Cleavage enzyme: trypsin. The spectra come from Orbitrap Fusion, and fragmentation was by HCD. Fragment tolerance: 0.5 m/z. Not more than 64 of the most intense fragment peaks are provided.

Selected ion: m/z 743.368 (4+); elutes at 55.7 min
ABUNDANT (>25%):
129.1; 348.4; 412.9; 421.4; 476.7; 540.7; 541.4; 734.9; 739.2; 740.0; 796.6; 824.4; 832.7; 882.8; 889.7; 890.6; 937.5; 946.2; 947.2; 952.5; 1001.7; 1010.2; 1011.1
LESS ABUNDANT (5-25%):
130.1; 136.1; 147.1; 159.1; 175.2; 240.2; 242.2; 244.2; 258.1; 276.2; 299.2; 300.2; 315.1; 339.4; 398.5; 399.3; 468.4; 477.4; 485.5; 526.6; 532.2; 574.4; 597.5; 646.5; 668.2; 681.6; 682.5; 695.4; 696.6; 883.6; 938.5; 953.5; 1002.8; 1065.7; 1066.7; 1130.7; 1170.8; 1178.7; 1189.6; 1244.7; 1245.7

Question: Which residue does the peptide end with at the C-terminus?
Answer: Residue: lysine (K).

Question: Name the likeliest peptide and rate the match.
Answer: REHASNEQQLDAVNEAIKAYEGQIEK (very high)

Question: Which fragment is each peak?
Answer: 129.1 = a(1) or y(1)-H2O | 136.1 = Y immonium | 147.1 = y(1) | 258.1 = a(2) or y(2)-H2O | 276.2 = y(2) | 348.4 = b(6)^2+ | 412.9 = b(7)^2+ | 476.7 = b(8)^2+ | 540.7 = b(9)^2+ | 574.4 = y(5) | 597.5 = b(10)^2+ | 695.4 = b(6) | 739.2 = p-H2O^4+ | 796.6 = y(14)^2+ | 824.4 = b(7) | 889.7 = y(16)^2+ | 937.5 = y(8) | 938.5 = y(8) M+1 | 946.2 = y(17)^2+ | 952.5 = b(8) | 1010.2 = y(18)^2+ | 1065.7 = y(9) | 1066.7 = y(9) M+1 | 1178.7 = y(10)

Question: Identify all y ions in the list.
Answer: y1, y2, y5, y8, y9, y10, y14, y16, y17 and y18.

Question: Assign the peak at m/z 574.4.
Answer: For m/z 574.4, the assignment is y(5): the last 5 residues (GQIEK), charge 1+.

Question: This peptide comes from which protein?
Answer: Structural maintenance of chromosomes protein 2 (Smc2, Q8CG48), residues 831 to 856.